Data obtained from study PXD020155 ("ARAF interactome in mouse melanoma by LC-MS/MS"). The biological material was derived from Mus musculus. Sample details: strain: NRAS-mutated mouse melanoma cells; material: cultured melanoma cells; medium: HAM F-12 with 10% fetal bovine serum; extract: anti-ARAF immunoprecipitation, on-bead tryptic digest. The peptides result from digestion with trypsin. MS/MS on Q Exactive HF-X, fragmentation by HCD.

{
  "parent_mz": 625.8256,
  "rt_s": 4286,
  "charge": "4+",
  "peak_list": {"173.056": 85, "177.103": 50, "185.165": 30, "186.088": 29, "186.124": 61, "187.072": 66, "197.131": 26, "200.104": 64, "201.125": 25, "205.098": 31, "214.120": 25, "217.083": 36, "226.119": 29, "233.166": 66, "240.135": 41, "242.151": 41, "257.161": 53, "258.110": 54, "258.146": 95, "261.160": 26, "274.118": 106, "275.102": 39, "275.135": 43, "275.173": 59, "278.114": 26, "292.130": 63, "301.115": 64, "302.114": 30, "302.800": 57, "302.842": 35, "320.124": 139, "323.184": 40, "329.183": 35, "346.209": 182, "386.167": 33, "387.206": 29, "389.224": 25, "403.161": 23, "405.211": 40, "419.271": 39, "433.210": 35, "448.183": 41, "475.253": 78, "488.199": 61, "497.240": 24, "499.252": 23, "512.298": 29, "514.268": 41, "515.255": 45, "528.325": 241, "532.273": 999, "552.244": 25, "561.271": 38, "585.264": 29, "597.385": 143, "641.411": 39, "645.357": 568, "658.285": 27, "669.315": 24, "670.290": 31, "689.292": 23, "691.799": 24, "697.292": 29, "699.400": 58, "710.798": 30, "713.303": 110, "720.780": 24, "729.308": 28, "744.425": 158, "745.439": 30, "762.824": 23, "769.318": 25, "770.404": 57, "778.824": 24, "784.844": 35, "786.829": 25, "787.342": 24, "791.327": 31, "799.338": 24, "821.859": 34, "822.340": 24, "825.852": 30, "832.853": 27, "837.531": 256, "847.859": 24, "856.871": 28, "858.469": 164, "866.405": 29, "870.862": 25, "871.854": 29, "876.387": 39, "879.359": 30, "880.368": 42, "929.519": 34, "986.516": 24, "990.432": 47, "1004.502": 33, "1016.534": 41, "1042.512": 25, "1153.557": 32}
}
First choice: DEKDPQYNLFGQDLPVIPQRK 90%
Elemental formula: C112H174N30O35
Calculated monoisotopic mass: 2499.2758 Da
Precursor mass error: -1.0 ppm
Intensity explained: 15%
Backbone bonds with an ion: 8 of 20
Source protein: Transient receptor potential cation channel subfamily M member 7 (Trpm7, Q923J1)
Order taken from the database: D1-D4, P5-Q6, F10-L14, P15-V16, P18-K21
Interpreted peaks: 217.083 -> a2 | 419.271 -> y7++ | 488.199 -> b4 | 528.325 -> y4 | 641.411 -> y5 | 699.400 -> y12++ | 713.303 -> b6 | 837.531 -> y7 | 876.387 -> b7 | 990.432 -> b8